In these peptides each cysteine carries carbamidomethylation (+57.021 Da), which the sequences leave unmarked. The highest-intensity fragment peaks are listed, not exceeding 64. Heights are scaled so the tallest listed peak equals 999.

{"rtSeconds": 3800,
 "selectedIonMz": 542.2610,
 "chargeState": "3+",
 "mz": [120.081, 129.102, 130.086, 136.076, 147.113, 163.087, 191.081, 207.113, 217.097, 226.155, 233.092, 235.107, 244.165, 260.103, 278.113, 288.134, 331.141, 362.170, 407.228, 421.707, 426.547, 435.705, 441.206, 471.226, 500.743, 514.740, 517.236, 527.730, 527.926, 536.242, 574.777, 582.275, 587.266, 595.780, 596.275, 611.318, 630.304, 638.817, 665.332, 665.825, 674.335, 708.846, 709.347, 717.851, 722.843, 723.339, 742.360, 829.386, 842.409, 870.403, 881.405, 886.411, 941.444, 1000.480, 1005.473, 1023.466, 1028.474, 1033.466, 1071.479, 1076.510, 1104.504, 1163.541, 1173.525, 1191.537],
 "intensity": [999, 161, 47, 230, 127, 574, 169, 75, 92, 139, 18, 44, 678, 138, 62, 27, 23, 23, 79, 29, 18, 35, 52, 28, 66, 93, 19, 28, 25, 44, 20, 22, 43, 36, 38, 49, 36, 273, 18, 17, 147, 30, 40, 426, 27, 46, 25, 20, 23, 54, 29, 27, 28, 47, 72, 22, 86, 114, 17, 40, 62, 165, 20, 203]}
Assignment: [+43.0058]-FSAPRHGSMGFYPK
Reliability: fairly confident
Other possibilities: nothing close
Calculated monoisotopic mass: 1623.7616 Da
Error: -0.3 ppm
Explained intensity: 72%
Backbone bonds with an ion: 12 of 13
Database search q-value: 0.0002
Source protein: 60S ribosomal protein L3 (LOC113506956, A0A7E5WYP5)
Position in protein: 6-19
Species: Trichoplusia ni
Observed mass: 1623.761 Da
Order not shown by the fragments: P4-R5
Labelled peaks:
- 147.113: y1
- 244.165: y2
- 407.228: y3
- 611.318: y5
- 742.360: y6
- 829.386: y7
- 886.411: y8
- 1023.466: y9
- 638.817: y11 2+
- 674.335: y12 2+
- 717.851: y13 2+
- 191.081: b1
- 278.113: b2
- 1071.479: b10
- 536.242: b10 2+
- 129.102: y1-H2O
- 130.086: y1-NH3
- 226.155: y2-H2O
- 630.304: y11-NH3 2+
- 665.332: y12-H2O 2+
- 665.825: y12-NH3 2+
- 708.846: y13-H2O 2+
- 260.103: b2-H2O
- 331.141: b3-H2O
- 527.730: b10-NH3 2+
- 163.087: a1
- 120.081: immonium F
- 136.076: immonium Y
- 709.347: y13-H2O 2+ 13C

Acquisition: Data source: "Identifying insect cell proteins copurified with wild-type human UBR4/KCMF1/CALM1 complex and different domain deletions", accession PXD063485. Organism(s): Trichoplusia ni. Recorded for this sample: strain: High Five cells; material: purified recombinant human UBR4/KCMF1/CALM1 complex with copurified insect proteins; extract: HisTrap affinity and size-exclusion purification. Digestion of the proteins employed trypsin. MS instrument: Orbitrap Exploris 480 | fragmentation: HCD.